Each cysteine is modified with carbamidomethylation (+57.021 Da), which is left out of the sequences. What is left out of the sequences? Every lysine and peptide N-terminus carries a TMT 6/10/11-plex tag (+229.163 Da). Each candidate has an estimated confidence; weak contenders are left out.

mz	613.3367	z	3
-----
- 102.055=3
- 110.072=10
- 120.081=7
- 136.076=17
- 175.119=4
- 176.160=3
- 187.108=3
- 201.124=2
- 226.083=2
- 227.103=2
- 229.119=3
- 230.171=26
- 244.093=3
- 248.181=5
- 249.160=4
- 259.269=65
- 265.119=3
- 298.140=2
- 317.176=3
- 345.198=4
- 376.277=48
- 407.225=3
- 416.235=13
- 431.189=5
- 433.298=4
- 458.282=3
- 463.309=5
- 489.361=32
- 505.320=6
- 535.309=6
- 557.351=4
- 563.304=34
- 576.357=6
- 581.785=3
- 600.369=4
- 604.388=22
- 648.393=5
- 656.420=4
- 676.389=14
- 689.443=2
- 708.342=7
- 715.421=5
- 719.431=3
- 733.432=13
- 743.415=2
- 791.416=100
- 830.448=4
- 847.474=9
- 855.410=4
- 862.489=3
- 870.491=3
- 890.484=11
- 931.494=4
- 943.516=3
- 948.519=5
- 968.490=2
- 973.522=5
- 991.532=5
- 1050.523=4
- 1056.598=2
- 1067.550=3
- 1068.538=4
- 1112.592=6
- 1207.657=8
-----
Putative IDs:
1. GEFIDVTNEDLK - secure
Precursor error: +0.4 ppm | Matched intensity: 63% | Backbone bonds with an ion: 10 of 11 | Protein match: Alkyl hydroperoxide reductase C (ahpC, P80239) | Residues: 19-30 | Taxon: Bacillus subtilis | Precursor neutral mass: 1836.988 Da | Termini: one end was not made by the enzyme
Fragment ions: [(791.42, "b_5"), (376.28, "y_1"), (563.30, "b_3"), (489.36, "y_2"), (230.17, "whole tag"), (604.39, "y_3"), (676.39, "b_4"), (733.43, "y_4"), (416.24, "b_2"), (890.48, "b_6"), (847.47, "y_5"), (120.08, "F immonium"), (535.31, "a_3"), (973.52, "b_7-18"), (715.42, "y_4-18"), (991.53, "b_7"), (648.39, "a_4"), (948.52, "y_6"), (830.45, "y_5-17"), (931.49, "y_6-17"), (244.09, "internal NE"), (862.49, "a_6"), (102.06, "E immonium"), (229.12, "internal ID"), (226.08, "internal NE-18"), (201.12, "internal VT")]

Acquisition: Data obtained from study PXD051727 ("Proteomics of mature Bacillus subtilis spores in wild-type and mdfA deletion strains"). Sample source (organism): Bacillus subtilis PY79. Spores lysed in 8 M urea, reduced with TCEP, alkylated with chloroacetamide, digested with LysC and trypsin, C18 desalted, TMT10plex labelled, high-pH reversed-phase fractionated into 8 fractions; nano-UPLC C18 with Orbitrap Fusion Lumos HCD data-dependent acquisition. Experimental condition: strain: PY79; material: mature spores; extract: high pH reversed-phase peptide fraction; fraction: 2. Protease: trypsin.